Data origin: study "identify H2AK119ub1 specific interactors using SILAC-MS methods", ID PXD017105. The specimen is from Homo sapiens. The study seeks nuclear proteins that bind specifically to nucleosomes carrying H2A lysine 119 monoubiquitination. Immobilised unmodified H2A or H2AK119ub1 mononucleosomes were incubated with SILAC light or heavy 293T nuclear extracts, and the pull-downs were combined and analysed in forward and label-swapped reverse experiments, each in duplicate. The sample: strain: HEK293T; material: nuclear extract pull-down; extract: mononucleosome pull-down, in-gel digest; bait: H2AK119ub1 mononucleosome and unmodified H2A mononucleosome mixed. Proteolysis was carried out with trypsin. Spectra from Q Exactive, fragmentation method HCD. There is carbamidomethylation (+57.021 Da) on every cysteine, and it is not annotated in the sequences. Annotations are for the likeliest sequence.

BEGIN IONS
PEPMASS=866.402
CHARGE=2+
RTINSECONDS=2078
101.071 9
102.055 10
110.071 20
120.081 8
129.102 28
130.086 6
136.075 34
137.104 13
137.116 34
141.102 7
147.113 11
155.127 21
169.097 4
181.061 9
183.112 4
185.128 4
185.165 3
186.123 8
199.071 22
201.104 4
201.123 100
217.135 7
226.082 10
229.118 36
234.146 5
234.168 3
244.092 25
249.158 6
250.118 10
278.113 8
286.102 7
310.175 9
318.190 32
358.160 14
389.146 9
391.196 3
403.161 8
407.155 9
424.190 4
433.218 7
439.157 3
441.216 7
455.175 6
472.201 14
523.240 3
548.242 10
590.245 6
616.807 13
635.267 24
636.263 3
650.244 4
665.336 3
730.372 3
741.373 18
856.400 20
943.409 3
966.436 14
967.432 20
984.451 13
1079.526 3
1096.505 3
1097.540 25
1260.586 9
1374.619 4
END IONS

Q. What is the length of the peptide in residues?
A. A total of 14 residues.

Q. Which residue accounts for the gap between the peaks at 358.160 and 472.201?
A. Observed 114.041, residue mass 114.043, matched to asparagine (N).

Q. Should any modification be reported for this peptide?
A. Yes. What should be reported: a heavy SILAC label on K10 and a heavy SILAC label on K14.

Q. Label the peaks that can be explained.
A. 155.127 y1 +K[Label:13C(6)15N(2)]; 318.190 y2 +Y; 433.218 y3 +D; 548.242 y4 +D; 741.373 y6 +GK[Label:13C(6)15N(2)]; 856.400 y7 +D; 984.451 y8 +Q; 1097.540 y9 +I; 229.118 b2 +DI; 358.160 b3 +E; 472.201 b4 +N; 635.267 b5 +Y; 137.116 y1-H2O; 967.432 y8-NH3; 1079.526 y9-H2O; 455.175 b4-NH3; 201.123 a2; 226.082 EN-H2O internal; 244.092 EN internal; 250.118 NY-CO internal; 278.113 NY internal; 389.146 ENY-H2O internal; 391.196 NYI internal; 407.155 ENY internal; 424.190 DGK[Label:13C(6)15N(2)]D internal; 101.071 Imm-Q; 102.055 Imm-E; 136.075 Imm-Y

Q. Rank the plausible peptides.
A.
#1 DIENYIQDGK[Label:13C(6)15N(2)]DDYK[Label:13C(6)15N(2)] 0.99

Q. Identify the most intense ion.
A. At m/z 201.123: a2, corresponding to the first 2 residues (DI), charge 1+, minus CO.

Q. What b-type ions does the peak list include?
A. b2, b3, b4 and b5.

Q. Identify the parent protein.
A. DNA repair protein RAD50 (RAD50, Q92878), residues 960 to 973.